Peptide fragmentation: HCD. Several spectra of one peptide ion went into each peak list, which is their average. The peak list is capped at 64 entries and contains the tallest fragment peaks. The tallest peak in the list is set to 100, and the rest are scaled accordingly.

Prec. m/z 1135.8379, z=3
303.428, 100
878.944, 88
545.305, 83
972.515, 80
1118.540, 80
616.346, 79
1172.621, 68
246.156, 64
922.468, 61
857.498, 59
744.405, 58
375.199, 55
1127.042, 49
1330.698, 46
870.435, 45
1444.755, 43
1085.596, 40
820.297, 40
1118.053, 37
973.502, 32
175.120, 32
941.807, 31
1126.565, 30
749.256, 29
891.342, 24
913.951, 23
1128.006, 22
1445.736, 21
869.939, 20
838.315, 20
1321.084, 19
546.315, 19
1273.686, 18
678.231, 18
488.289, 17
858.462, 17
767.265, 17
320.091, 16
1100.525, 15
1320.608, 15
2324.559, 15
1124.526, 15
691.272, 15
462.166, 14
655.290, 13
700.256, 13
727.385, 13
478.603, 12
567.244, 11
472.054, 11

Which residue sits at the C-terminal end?
Arginine (R)

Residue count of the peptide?
34 residues.

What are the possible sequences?
GDM(ox)SMGTAAAGSNM(ox)TFSPSQNGTSLDLQAGLEAR
Confidence: 0.85
Other contenders: GDMSM(ox)GTAAAGSNM(ox)TFSPSQNGTSLDLQAGLEAR (prob. 0.15)

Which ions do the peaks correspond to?
y1 (175.120) | y2 (246.156) | b3 (320.091) | y3 (375.199) | y4 (488.289) | y5 (545.305) | y5+i (546.315) | y6 (616.346) | b7-H2O (678.231) | y7-NH3 (727.385) | y7 (744.405) | b8-H2O (749.256) | b8 (767.265) | b9-H2O (820.297) | b9 (838.315) | y8 (857.498) | y17-H2O²⁺ (869.939) | y17-NH3²⁺ (870.435) | y17²⁺ (878.944) | b10-H2O (891.342) | y18-NH3²⁺ (913.951) | y18²⁺ (922.468) | y9 (972.515) | y10 (1085.596) | y11 (1172.621) | y12 (1273.686) | y13 (1330.698) | y14 (1444.755) | y14+i (1445.736)

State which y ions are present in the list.
y1, y2, y3, y4, y5, y6, y7, y8, y9, y10, y11, y12, y13, y14, y17 and y18.

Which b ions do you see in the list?
b3, b8 and b9.